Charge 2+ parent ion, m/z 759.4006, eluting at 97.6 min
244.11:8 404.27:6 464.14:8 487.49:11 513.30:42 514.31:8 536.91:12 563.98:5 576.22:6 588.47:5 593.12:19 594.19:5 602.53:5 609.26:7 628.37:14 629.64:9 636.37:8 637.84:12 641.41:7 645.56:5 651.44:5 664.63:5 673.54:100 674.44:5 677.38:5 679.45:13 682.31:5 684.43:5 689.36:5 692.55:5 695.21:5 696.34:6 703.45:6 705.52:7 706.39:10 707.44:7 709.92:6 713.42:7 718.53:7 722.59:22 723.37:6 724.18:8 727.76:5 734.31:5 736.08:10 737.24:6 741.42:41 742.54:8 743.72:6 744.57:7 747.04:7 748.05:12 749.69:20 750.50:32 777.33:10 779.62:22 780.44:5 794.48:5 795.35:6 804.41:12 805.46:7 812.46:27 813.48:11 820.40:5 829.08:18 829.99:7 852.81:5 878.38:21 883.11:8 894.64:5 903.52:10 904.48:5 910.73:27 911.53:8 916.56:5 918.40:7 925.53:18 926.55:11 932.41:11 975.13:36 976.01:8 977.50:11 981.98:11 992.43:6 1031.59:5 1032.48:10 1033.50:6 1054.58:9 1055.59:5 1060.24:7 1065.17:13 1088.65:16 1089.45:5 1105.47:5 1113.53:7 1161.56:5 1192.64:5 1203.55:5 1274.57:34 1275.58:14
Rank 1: [+57.0215]-DAGYEIALDRLPK
How sure: fairly confident
Modifications: carbamidomethylation on the N-terminus
Matched intensity: 40%
Bonds covered: 9 of 12
Order taken from the database: A2-G3, L11-K13
Identified fragments: y12^2+ at 673.54, y4 at 513.30, y6 at 741.42, y11 or b11 at 1274.57, precursor-H2O^2+ at 750.50, y7 at 812.46, b5 at 593.12, y8 at 925.53, y5 at 628.37, y11^2+ or b11^2+ at 637.84, y8 M+1 at 926.55, y7 M+1 at 813.48, b7 at 777.33, b6 at 706.39, y9 at 1054.58, y6 M+1 at 742.54, b4 at 464.14, y4 M+1 at 514.31, y10^2+ at 609.26, y9 M+1 at 1055.59, y7-H2O at 794.48, b5 M+1 at 594.19, b10 at 1161.56

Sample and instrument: The sample originates from Magallana gigas. Conditions of this sample: material: gill mitochondria; extract: phosphoprotein-enriched mitochondrial proteins. Peptides were generated by digestion with trypsin. Which fragmentation method? CID. MS2 resolution: low (0.5 m/z tolerance).